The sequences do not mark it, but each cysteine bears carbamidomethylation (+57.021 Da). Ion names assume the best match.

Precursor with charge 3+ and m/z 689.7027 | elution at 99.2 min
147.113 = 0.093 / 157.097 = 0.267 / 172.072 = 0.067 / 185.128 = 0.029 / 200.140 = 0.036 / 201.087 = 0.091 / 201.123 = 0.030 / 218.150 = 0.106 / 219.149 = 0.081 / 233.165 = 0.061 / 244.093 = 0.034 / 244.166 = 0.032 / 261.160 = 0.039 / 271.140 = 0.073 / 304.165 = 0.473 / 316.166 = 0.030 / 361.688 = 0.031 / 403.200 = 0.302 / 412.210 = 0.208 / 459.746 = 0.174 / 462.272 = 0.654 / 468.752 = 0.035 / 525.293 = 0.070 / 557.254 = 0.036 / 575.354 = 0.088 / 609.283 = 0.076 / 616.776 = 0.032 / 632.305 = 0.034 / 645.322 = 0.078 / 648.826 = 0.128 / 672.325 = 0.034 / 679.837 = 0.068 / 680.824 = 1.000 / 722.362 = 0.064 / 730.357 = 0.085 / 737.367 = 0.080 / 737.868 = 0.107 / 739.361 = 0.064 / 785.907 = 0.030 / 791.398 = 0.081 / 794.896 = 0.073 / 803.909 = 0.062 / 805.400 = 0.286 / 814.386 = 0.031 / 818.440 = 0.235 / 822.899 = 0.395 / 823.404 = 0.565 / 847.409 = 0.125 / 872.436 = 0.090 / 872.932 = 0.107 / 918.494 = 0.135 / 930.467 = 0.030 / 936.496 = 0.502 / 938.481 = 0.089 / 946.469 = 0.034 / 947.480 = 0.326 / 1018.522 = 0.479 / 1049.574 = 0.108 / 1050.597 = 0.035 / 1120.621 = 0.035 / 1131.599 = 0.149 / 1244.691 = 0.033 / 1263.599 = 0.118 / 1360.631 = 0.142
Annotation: {"y1": 147.113, "y2": 218.150, "y4": 462.272, "y5": 575.354, "y7": 818.440, "y8": 947.480, "y9": 1018.522, "y10": 1131.599, "y11": 1244.691, "b5": 609.283, "b6": 722.362, "b6^2": 361.688, "b7": 823.404, "b7^2": 412.210, "b8": 936.496, "b8^2": 468.752, "b9": 1049.574, "b9^2": 525.293, "b10": 1120.621, "y2-H2O": 200.140, "y2-NH3": 201.123, "y8-NH3": 930.467, "b7-H2O": 805.400, "b7-H2O^2": 403.200, "b8-H2O": 918.494, "b8-H2O^2": 459.746, "b13-H2O^2": 737.868, "b14-NH3^2": 794.896, "internal-LA": 185.128, "internal-AE": 201.087, "internal-EN": 244.093, "internal-PFA": 316.166}
ID: PHINM[Oxidation]LTILAEENLPFAK
How sure: 99%
Calculated monoisotopic mass: 2066.0870 Da; Matched intensity: 56%; Source protein: Pre-mRNA cleavage complex 2 protein Pcf11 (PCF11, O94913); Position in protein: 35-52; Organism: Homo sapiens; Measured neutral mass: 2066.086 Da; Residues the ladder does not order: P1-M5, E12-N13, P15-F16

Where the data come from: The sample was sourced from Homo sapiens. Experimental condition: strain: U2OS; treatment: hydroxyurea; time: 2 h; extract: His10-SUMO-2 conjugate purification (denaturing). Digestion protease: trypsin. Fragmentation technique: HCD.